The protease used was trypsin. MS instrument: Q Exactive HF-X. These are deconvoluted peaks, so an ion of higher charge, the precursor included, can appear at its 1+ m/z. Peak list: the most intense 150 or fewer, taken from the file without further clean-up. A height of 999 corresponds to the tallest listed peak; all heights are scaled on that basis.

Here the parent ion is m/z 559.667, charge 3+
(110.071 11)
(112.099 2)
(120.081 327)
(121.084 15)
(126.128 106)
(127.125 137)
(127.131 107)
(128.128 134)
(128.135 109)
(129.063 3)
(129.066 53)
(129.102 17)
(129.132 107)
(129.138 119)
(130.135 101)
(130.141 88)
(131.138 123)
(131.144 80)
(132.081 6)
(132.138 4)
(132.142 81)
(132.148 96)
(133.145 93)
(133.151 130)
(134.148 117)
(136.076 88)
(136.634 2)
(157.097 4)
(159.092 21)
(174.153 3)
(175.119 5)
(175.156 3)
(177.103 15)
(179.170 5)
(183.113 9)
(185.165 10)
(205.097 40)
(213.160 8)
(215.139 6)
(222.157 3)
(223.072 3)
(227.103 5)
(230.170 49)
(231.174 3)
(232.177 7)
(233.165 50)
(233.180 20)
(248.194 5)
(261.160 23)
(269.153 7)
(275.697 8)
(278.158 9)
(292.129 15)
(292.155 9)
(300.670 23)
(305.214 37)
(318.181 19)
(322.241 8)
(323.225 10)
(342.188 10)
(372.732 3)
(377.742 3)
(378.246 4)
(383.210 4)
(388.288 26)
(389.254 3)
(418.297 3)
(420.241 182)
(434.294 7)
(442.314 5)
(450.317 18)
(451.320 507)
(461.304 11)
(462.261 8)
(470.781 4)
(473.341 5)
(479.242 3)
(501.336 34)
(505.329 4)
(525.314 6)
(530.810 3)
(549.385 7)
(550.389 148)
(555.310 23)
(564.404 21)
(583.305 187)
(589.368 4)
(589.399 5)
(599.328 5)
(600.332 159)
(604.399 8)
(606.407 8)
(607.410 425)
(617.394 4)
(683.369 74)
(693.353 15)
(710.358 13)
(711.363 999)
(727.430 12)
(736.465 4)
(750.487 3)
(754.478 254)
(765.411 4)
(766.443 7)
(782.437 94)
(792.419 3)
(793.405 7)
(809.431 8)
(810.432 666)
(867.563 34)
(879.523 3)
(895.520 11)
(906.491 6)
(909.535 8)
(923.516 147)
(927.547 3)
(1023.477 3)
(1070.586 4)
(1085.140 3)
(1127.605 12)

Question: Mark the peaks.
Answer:
imm F: 120.081
imm F isotope: 121.084
reporter ion: 126.128
reporter ion: 127.125
reporter ion: 127.131
reporter ion: 128.128
reporter ion: 128.135
int(GV-CO): 129.102
reporter ion: 129.132
reporter ion: 129.138
reporter ion: 130.135
reporter ion: 130.141
reporter ion: 131.138
reporter ion: 131.144
reporter ion: 132.138
reporter ion: 132.142
reporter ion: 132.148
reporter ion: 133.145
reporter ion: 133.151
reporter ion: 134.148
imm Y: 136.076
int(GV): 157.097
int(FG-CO): 177.103
int(VL-CO): 185.165
int(FG): 205.097
int(VL): 213.160
int(LF-CO): 233.165
int(LF): 261.160
y2++: 275.697
int(YQ): 292.129
cleaved tag: 305.214
int(LFG): 318.181
y4++: 377.742
b1: 420.241
y1-NH3: 434.294
y1: 451.320
y2: 550.389
a2: 555.310
b2: 583.305
y3-H2O: 589.399
y3: 607.410
a3: 683.369
b3-H2O: 693.353
b3: 711.363
y4-H2O: 736.465
y4: 754.478
a4: 782.437
b4-H2O: 792.419
b4-NH3: 793.405
b4: 810.432
y5: 867.563
a5: 895.520
b5-NH3: 906.491
b5: 923.516
b6: 1070.586
b7: 1127.605

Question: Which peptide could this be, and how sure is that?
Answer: (tmtpro)-DYQVLFGVK(tmtpro) (very high, 99%)

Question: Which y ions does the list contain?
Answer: y1, y2, y3, y4 and y5.

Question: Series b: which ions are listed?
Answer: b1, b2, b3, b4, b5, b6 and b7.

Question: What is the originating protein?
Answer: Actin-binding LIM protein 1 isoform X1 (ABLIM1, A0A9F5IES7), residues 208 to 216.

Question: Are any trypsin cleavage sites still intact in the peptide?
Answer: Missed cleavages: none.